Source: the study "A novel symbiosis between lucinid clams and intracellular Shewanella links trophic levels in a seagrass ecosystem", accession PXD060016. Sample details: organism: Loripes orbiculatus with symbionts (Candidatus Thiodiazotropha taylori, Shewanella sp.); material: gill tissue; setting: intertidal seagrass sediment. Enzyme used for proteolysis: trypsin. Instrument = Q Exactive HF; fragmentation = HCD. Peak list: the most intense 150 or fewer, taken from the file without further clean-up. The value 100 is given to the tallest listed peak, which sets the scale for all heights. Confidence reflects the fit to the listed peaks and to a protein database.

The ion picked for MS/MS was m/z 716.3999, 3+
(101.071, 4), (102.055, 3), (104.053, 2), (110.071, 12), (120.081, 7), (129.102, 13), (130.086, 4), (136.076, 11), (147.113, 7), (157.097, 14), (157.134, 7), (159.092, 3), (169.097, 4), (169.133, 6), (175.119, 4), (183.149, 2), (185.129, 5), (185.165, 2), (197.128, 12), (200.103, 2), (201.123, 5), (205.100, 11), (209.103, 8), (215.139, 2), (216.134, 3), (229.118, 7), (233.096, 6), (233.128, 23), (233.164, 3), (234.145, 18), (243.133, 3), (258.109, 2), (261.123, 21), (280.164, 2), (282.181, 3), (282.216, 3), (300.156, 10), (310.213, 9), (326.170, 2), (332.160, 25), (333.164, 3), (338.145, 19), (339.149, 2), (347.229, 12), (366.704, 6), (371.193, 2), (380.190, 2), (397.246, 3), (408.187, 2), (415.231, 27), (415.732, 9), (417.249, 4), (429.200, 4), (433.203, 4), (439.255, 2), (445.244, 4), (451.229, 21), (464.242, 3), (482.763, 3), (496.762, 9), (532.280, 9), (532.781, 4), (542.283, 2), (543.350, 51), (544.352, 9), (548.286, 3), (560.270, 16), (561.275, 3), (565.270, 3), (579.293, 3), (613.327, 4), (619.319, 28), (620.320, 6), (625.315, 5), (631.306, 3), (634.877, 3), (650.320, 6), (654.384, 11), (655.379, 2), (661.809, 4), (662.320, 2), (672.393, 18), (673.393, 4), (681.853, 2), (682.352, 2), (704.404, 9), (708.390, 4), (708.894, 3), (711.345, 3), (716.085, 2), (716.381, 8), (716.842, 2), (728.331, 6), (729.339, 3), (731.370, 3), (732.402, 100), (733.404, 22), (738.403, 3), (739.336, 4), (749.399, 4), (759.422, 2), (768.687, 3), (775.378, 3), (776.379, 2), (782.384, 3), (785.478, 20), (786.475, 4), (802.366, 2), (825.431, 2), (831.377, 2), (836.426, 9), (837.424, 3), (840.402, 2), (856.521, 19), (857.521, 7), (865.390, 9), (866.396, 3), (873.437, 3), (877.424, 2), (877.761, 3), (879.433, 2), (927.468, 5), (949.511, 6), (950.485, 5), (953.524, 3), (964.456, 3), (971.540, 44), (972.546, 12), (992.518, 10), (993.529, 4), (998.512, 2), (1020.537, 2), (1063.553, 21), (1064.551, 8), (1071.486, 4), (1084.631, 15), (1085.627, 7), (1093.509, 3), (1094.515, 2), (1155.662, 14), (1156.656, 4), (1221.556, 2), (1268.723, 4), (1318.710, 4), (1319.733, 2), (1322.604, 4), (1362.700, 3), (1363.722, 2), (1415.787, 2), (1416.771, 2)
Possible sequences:
1) AHELPALPYAIDALEPVISK (prob. 0.99)
Mods: none; Theoretical neutral mass: 2146.1674 Da; Precursor mass error: +4.9 ppm; Matched intensity: 77%; Cleavages seen: 17 of 19
Labelled peaks: 147.113 y1; 234.145 y2; 347.229 y3; 543.350 y5; 672.393 y6; 785.478 y7; 856.521 y8; 971.540 y9; 1084.631 y10; 1155.662 y11; 1318.710 y12; 1415.787 y13; 708.390 y13++; 209.103 b2; 338.145 b3; 451.229 b4; 548.286 b5; 619.319 b6; 732.402 b7; 366.704 b7++; 415.231 b8++; 992.518 b9; 496.762 b9++; 1063.553 b10; 532.280 b10++; 1362.700 b13; 681.853 b13++; 738.403 b14++; 129.102 y1-H2O; 130.086 y1-NH3; 216.134 y2-H2O; 215.139 y4-NH3++; 654.384 y6-H2O; 953.524 y9-H2O; 704.404 a7; 157.134 int(AL-CO); 169.097 int(PA); 169.133 int(PV-CO); 185.129 int(AL); 197.128 int(PV); 201.123 int(IS); 229.118 int(ID); 233.128 int(PY-CO); 243.133 int(EL); 261.123 int(PY); 282.181 int(LPA); 300.156 int(AID); 310.213 int(PVI); 326.170 int(EPV); 332.160 int(PYA); 371.193 int(AIDA); 380.190 int(HEL); 397.246 int(PVIS); 429.200 int(DALE); 439.255 int(LEPV); 445.244 int(ALPY); 560.270 int(PYAID); 631.306 int(PYAIDA); 102.055 imm E; 110.071 imm H; 136.076 imm Y; 333.164 int(PYA) 13C; 339.149 b3 13C; 415.732 b8++ 13C; 532.781 b10++ 13C; 544.352 y5 13C; 561.275 int(PYAID) 13C; 620.320 b6 13C; 673.393 y6 13C; 682.352 b13++ 13C; 708.894 y13++ 13C; 733.404 b7 13C; 786.475 y7 13C; 857.521 y8 13C; 972.546 y9 13C; 993.529 b9 13C; 1064.551 b10 13C; 1085.627 y10 13C; 1156.656 y11 13C